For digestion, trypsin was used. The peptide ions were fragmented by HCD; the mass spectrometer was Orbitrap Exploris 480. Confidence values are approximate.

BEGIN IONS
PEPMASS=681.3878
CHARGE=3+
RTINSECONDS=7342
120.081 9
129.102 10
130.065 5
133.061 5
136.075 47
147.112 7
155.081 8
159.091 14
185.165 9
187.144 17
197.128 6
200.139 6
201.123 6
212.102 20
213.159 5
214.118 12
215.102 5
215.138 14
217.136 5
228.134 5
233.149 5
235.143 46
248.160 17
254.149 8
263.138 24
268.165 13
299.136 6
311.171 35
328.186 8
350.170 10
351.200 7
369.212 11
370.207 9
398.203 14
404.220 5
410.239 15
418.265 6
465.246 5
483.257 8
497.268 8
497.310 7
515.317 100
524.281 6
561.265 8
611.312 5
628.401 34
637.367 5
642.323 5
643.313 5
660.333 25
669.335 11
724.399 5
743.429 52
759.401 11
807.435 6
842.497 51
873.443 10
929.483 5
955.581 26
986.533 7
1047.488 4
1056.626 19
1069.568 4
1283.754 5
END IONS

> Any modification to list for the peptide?
No modification to report.

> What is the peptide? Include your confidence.
VYSPNVVNLTLVDLPGLTK
Confidence in the match: 99%

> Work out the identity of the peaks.
y1 147.112, y2 248.160, y4 418.265, y5 515.317, y6 628.401, y7 743.429, y8 842.497, y9 955.581, y10 1056.626, y12 1283.754, b2 263.138, b3 350.170, b5 561.265, b6 660.333, b7 759.401, b8 873.443, b9 986.533, y1-H2O 129.102, y4-NH3^2 201.123, y5-H2O 497.310, b6-H2O 642.323, b6-NH3 643.313, b10-H2O 1069.568, a2 235.143, int(PG) 155.081, int(LV-CO) 185.165, int(LT-CO) 187.144, int(LT-H2O) 197.128, int(NL-CO) 200.139, int(PN) 212.102, int(LV) 213.159, int(NV) 214.118, int(VD) 215.102, int(LT) 215.138, int(NL) 228.134, int(LPG) 268.165, int(SPN) 299.136, int(PNV) 311.171, int(LVD) 328.186, int(PGLT) 369.212, int(SPNV) 398.203, int(PNVV) 410.239, int(PNVVN) 524.281, int(PNVVNL) 637.367, imm(Y) 136.075